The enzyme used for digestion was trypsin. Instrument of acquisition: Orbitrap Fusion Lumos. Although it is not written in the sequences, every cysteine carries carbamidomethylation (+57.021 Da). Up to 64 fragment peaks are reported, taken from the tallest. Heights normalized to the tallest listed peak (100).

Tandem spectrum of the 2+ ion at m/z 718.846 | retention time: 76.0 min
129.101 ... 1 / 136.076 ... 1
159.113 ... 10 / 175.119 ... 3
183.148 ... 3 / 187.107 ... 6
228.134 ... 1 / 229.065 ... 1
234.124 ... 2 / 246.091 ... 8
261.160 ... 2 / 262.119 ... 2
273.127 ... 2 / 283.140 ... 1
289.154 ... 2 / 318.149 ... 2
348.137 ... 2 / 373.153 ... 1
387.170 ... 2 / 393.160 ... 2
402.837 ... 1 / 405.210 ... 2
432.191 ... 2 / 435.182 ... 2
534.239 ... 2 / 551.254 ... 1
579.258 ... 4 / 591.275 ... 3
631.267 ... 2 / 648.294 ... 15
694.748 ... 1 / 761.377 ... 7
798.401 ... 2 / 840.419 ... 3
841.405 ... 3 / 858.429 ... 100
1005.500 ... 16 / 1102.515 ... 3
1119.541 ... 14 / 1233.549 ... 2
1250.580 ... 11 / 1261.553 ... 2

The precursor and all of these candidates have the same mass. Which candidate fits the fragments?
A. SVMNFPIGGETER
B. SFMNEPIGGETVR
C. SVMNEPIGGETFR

A
Matched ions (b and y): 13 for A, 1 for B and 7 for C.

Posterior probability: 0.99
Interpreted peaks:
159.113  a2
175.119  y1
187.107  b2
228.134  internal-IGG
234.124  internal-NF-CO
246.091  internal-MN
262.119  internal-NF
318.149  b3
393.160  internal-MNF
405.210  y3
432.191  b4
579.258  b5
591.275  y5
631.267  y6-NH3
648.294  y6
761.377  y7
840.419  y8-H2O
841.405  y8-NH3
858.429  y8
1005.500  y9
1102.515  y10-NH3
1119.541  y10
1233.549  y11-NH3
1250.580  y11